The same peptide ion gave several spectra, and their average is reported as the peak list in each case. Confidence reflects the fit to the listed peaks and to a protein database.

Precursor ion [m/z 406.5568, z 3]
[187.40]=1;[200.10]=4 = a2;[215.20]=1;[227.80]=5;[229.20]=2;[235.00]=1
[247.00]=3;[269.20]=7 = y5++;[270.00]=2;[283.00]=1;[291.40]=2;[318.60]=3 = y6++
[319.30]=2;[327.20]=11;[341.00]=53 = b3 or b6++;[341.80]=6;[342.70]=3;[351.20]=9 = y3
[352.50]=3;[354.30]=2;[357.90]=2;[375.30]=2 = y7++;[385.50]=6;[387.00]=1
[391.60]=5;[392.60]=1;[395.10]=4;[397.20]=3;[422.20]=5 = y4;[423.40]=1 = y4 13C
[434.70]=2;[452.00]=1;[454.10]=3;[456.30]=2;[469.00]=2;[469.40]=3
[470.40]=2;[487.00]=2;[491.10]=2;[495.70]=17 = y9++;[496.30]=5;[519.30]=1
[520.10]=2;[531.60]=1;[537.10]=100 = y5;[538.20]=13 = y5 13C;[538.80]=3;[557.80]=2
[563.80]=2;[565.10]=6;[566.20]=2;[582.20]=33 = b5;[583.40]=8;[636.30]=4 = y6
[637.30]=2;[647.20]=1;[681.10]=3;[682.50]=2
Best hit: NIIQLVDAGM(+15.99)K, 0.99
Monoisotopic mass: 1216.6486 Da
Bond coverage: 6 of 10
Protein's organism: Escherichia coli
Stretches of unproven order: N1-I2, I3-Q4, G9-K11

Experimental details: Source organism: Escherichia coli. The fragments were produced by CID. Fragment m/z values are accurate only to about 0.5.